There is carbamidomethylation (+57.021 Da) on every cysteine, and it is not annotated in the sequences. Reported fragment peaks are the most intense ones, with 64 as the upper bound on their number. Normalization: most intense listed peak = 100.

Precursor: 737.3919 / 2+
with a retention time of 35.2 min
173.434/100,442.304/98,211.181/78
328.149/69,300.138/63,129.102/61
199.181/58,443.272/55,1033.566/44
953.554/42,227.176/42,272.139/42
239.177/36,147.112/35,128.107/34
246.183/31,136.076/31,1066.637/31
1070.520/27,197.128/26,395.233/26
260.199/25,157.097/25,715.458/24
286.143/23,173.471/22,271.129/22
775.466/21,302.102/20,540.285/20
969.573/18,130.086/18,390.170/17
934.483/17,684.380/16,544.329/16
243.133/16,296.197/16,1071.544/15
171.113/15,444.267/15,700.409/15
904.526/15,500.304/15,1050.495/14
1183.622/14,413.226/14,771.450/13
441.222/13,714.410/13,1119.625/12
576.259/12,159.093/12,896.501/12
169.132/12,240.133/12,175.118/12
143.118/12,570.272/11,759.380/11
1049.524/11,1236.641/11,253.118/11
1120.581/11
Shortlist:
1. [Delta:H(2)C(2)]-LVWDYAGSLPAQK, 70%
Precursor neutral mass: 1472.769 Da
Fragment ions: a2 (211.181), y1-H2O (129.102), y4 (443.272), b2 (239.177), y1 (147.112), imm. Y (136.076), b4 (540.285), y1-NH3 (130.086), y9 (934.483), y7 (700.409), y8 (771.450), imm. W (159.093), y10 (1049.524)

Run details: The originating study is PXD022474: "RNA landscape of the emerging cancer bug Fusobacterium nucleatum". organism=Fusobacterium nucleatum subsp. nucleatum ATCC 23726. Conditions of this sample: strain: ATCC 23726. The protease used was trypsin. Instrument used: Orbitrap Fusion. Fragmentation used: HCD.